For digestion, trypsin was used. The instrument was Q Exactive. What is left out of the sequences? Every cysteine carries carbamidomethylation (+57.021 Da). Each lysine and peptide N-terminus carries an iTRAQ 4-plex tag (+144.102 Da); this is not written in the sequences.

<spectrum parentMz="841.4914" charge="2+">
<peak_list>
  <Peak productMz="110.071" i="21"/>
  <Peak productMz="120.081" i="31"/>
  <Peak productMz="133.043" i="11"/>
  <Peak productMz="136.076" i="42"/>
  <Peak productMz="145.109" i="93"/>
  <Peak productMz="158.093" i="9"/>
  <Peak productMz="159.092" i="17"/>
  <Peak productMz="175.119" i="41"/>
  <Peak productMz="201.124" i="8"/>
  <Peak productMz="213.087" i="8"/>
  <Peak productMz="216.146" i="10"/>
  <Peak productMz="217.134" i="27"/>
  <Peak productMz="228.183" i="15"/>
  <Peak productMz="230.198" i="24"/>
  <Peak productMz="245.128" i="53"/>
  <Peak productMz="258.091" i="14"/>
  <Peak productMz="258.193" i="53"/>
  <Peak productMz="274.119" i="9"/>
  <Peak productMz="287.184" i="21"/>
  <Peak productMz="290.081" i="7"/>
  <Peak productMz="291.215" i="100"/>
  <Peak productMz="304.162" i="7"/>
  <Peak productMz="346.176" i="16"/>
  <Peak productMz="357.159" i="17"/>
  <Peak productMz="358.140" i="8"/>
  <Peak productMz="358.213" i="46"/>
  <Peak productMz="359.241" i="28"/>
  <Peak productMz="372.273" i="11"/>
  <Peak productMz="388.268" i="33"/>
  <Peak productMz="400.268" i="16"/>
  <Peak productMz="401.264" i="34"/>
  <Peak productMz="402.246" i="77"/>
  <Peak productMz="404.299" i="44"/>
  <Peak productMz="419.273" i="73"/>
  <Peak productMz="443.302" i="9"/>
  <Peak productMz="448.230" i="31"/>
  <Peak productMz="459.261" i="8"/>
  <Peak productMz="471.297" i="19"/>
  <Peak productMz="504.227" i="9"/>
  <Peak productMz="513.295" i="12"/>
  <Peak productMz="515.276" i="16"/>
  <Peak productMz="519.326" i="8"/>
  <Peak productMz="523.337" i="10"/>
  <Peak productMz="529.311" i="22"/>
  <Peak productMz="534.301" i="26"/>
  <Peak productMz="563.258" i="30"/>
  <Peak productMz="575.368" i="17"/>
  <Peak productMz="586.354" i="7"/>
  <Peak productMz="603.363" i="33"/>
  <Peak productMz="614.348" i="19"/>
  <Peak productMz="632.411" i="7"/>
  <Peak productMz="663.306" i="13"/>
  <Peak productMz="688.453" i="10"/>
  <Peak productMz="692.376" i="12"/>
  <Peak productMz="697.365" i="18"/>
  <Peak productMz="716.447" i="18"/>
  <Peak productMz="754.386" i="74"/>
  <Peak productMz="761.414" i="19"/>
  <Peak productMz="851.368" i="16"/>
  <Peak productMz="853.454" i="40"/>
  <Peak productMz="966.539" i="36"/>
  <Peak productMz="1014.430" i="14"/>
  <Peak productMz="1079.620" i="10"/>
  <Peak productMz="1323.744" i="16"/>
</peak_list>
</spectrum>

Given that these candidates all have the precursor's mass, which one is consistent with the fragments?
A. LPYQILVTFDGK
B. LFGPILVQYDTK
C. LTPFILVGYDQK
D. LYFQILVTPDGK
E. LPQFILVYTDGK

C, sequence LTPFILVGYDQK.

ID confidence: 0.99
Identified fragments: {"y1": 291.215, "y2": 419.273, "y3": 534.301, "y4": 697.365, "y5": 754.386, "y6": 853.454, "y7": 966.539, "y8": 1079.620, "y10": 1323.744, "b1": 258.193, "b2": 359.241, "b4": 603.363, "b5": 716.447, "y2-18": 401.264, "y2-17": 402.246, "a1": 230.198, "a4": 575.368, "a5": 688.453, "int(PF-28)": 217.134, "int(PF)": 245.128, "int(TPF)": 346.176, "int(PFI)": 358.213, "int(TPFI)": 459.261, "int(PFIL)": 471.297, "imm F": 120.081, "imm Y": 136.076, "intact tag": 145.109}